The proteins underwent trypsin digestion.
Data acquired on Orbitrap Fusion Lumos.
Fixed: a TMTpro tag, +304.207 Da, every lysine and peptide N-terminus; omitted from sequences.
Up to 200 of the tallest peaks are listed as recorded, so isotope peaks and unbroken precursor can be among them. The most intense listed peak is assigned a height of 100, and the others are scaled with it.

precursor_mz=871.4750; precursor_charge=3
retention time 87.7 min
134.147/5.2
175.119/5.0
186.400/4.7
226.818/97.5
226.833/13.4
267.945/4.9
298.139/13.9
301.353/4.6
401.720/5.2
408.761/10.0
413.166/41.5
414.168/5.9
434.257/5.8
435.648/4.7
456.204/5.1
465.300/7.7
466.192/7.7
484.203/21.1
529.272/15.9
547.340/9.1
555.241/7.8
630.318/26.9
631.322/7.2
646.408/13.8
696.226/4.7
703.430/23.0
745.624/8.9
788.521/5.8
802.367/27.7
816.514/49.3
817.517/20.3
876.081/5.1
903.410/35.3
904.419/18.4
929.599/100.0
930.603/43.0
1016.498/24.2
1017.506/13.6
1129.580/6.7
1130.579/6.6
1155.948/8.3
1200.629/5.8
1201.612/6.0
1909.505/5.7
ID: EIVGLLPAEDAALITGDTPGAER 0.99
Chemical formula: C108[13C]7H191N27[15N]2O39 | Calculated mass: 2611.4030 Da | Precursor mass error: +0.1 ppm | Matched intensity: 73% | Cleavages seen: 14 of 22 | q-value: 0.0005 | Measured neutral mass: 2611.403 Da | Residues whose order the peaks leave open: P7-A11, G16-D17, P19-E22
Explained peaks: 134.147 tag reporter, 175.119 y1, 298.139 internal PAE, 413.166 internal PAED, 414.168 internal PAED isotope, 434.257 b1, 484.203 internal PAEDA, 529.272 y5, 547.340 b2, 555.241 internal PAEDAA, 630.318 y6, 631.322 y6 isotope, 646.408 b3, 703.430 b4, 788.521 a5, 802.367 y8, 816.514 b5, 817.517 b5 isotope, 903.410 y9, 904.419 y9 isotope, 929.599 b6, 930.603 b6 isotope, 1016.498 y10, 1017.506 y10 isotope, 1129.580 y11, 1130.579 y11 isotope, 1200.629 y12